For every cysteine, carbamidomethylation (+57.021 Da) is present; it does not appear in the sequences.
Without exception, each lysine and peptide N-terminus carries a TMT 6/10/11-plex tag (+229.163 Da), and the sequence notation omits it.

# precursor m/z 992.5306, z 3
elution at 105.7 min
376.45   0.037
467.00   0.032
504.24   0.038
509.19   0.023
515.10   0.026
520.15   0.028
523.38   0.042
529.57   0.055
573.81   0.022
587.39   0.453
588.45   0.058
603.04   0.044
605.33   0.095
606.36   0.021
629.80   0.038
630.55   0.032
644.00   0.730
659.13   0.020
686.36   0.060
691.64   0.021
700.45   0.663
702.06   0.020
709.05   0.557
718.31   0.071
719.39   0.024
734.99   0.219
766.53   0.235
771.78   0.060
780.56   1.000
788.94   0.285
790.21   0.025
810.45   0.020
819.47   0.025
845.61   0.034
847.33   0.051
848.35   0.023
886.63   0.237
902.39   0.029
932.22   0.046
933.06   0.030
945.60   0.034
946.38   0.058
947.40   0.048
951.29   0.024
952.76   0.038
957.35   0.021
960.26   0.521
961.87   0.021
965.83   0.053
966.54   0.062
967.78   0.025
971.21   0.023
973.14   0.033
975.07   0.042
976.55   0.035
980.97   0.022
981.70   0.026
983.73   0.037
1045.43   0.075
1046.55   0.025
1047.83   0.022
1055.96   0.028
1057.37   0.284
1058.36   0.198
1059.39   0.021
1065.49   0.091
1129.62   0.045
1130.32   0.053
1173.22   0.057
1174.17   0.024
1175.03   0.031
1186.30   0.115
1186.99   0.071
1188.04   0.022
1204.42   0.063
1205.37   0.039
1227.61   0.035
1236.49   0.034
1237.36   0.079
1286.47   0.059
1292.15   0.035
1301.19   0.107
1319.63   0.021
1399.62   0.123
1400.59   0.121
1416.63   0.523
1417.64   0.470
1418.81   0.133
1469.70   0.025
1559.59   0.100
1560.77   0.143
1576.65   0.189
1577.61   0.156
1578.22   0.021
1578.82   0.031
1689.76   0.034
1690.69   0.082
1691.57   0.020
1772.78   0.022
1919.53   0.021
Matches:
- EYHCLLQLLCPDFPLELTQK | confident, 99%
PTMs: only the fixed ones; Calculated monoisotopic mass: 2974.5702 Da; Matched intensity: 72%; Bond coverage: 14 of 19; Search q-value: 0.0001; Protein match: Centriolar satellite-associated tubulin polyglutamylase complex regulator 1 (Cstpp1, Q8BHR8); Species: Mus musculus; Neutral mass: 2974.570 Da
Labelled peaks: y(2) = 504.24 | b(7)^2 = 587.39 | y(3) = 605.33 | y(3)+i = 606.36 | b(8)^2 = 644.00 | b(3) = 659.13 | b(9)^2 = 700.45 | y(10)^2 = 709.05 | y(4) = 718.31 | y(4)+i = 719.39 | b(10)^2 = 780.56 | y(11)^2 = 788.94 | y(5) = 847.33 | y(5)+i = 848.35 | b(12)^2 = 886.63 | b(5) = 932.22 | b(5)+i = 933.06 | b(13)^2 or y(6) = 960.26 | y(14)^2 = 965.83 | b(6) = 1045.43 | b(6)+i = 1046.55 | y(7) = 1057.37 | y(7)+i = 1058.36 | b(15)^2 = 1065.49 | b(16)^2 = 1129.62 | b(17)^2 = 1186.30 | b(18)^2 = 1236.49 | b(8) = 1286.47 | y(9) = 1319.63 | b(9) = 1399.62 | b(9)+i = 1400.59 | y(10) = 1416.63 | y(10)+i = 1417.64 | b(10) = 1559.59 | y(11) = 1576.65 | y(11)+i = 1577.61 | y(12) = 1689.76

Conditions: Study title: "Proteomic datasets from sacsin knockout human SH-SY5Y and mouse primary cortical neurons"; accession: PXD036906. Origin (species): Mus musculus. Digestion protease: trypsin. Method used for fragmentation: CID. Fragment m/z values are accurate only to about 0.5.